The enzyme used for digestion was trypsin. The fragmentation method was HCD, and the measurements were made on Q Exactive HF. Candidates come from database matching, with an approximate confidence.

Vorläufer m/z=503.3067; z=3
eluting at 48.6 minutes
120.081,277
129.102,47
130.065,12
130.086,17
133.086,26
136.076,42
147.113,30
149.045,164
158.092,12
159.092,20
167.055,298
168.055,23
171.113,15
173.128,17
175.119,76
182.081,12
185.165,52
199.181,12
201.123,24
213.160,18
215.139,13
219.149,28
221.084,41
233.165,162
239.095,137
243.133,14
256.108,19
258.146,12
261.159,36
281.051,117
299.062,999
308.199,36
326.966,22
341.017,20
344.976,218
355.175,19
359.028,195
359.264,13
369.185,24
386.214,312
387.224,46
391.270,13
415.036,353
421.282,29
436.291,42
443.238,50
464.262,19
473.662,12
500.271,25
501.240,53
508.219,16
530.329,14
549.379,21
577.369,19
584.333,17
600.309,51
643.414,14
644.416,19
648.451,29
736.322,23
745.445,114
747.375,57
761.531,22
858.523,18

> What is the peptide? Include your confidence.
#1 VIKPPLIFVDPNR (prob. 99%)

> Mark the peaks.
y1	175.119
y3	386.214
y4	501.240
y5	600.309
y6	747.375
y10^2+	584.333
b2	213.160
b6	648.451
b7	761.531
y1-17	158.092
y3-17	369.185
b4-17	421.282
a2	185.165
PPL internal	308.199
IKPP internal	436.291
imm F	120.081